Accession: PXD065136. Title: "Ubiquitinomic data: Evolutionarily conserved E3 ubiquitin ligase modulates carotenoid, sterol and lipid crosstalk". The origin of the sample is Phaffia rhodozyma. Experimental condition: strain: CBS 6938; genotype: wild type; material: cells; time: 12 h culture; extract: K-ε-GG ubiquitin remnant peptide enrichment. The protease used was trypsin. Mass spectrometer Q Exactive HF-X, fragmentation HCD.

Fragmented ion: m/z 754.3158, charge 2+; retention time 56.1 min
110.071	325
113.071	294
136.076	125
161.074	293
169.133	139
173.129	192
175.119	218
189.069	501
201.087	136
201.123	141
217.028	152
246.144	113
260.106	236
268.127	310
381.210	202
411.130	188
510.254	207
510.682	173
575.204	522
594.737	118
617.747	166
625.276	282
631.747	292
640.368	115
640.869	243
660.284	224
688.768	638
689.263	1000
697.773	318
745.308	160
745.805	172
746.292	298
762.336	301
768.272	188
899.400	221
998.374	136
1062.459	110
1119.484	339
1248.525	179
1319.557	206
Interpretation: GMAEGYHHDELNL with a sodium ion in place of a proton (+21.982 Da) (unlocalised), strong
From protein: ATP-dependent 6-phosphofructokinase (A0A0F7SET5) | Taxon: Phaffia rhodozyma | Measured neutral mass: 1506.617 Da
Assignments:
110.071 → imm. H
136.076 → imm. Y
161.074 → a2
189.069 → b2
201.087 → int AE
246.144 → y2
260.106 → b3
510.254 → y4
575.204 → b10^2
625.276 → y5
631.747 → b11^2
660.284 → y11^2
688.768 → b12^2
745.308 → precursor-H2O^2
745.805 → precursor-NH3^2
746.292 → b7
762.336 → y6
899.400 → y7
998.374 → b9
1062.459 → y8
1119.484 → y9
1248.525 → y10
1319.557 → y11